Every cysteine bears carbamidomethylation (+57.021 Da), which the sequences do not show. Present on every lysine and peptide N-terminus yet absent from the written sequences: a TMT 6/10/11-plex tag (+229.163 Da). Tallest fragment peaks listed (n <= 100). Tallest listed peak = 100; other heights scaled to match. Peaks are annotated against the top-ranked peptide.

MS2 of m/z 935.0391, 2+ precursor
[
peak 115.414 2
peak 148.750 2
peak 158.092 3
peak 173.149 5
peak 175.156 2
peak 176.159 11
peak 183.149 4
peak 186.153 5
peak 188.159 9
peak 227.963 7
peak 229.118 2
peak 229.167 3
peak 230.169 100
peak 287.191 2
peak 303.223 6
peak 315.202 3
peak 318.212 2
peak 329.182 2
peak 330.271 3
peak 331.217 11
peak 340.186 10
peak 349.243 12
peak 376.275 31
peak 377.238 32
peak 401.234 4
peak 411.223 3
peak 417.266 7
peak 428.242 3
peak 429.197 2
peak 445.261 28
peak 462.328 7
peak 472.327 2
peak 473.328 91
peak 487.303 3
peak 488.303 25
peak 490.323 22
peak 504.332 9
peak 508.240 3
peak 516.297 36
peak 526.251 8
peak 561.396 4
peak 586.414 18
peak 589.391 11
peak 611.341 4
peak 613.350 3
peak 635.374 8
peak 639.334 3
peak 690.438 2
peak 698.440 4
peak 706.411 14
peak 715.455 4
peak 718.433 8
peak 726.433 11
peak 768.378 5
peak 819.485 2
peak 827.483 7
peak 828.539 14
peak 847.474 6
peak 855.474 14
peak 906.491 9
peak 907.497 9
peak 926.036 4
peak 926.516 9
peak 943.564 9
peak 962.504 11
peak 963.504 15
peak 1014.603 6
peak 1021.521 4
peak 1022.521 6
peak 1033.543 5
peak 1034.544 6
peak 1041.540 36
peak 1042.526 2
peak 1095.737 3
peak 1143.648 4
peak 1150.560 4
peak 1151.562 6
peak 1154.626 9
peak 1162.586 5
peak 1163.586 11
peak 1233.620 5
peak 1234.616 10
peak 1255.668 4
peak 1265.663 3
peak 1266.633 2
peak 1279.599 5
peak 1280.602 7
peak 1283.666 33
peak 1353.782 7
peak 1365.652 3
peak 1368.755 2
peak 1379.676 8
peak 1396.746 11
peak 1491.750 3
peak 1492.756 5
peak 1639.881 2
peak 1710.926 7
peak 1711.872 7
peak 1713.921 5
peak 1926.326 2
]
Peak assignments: [(229.118, "int(DL)"), (230.169, "tag ion"), (303.223, "a1"), (331.217, "b1"), (340.186, "int(PLE)"), (376.275, "y1"), (411.223, "int(APLE)"), (417.266, "a2"), (429.197, "int(LEAD)"), (445.261, "b2"), (473.328, "y2"), (488.303, "a3"), (516.297, "b3"), (526.251, "int(PLEAD)"), (586.414, "y3"), (613.350, "b4"), (639.334, "int(PLEADL)"), (698.440, "a5"), (715.455, "y4"), (726.433, "b5"), (827.483, "a6"), (828.539, "y5"), (855.474, "b6"), (926.036, "precursor-H2O^2+"), (926.516, "b7"), (943.564, "y6"), (1014.603, "y7"), (1041.540, "b8"), (1143.648, "y8"), (1154.626, "b9"), (1255.668, "a10"), (1265.663, "b10-H2O"), (1266.633, "b10-NH3"), (1283.666, "b10"), (1353.782, "y10"), (1368.755, "a11"), (1396.746, "b11")]
Sequences that fit:
#1 TNAPLEADLELPK - 0.99
Modified residues: only the fixed ones | Molecular formula: C78[13C]8H143N17[15N]2O26 | Mass error: -1.3 ppm | Cleavages seen: 12 of 12 | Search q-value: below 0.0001 | Observed mass: 1868.064 Da | Residues the ladder does not order: none

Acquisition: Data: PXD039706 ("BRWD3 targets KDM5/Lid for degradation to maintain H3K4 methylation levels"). The sample was sourced from Drosophila melanogaster. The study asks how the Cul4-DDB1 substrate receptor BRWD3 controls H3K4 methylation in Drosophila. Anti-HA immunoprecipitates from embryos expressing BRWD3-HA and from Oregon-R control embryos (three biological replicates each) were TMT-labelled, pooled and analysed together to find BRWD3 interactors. Recorded for this sample: material: embryos; time: 18-24 h after egg laying; extract: anti-HA immunoprecipitation; mixed conditions: BRWD3-HA IP and Oregon-R control IP, 3 replicates each. Digest: trypsin. Spectra were recorded on Orbitrap Fusion using HCD fragmentation.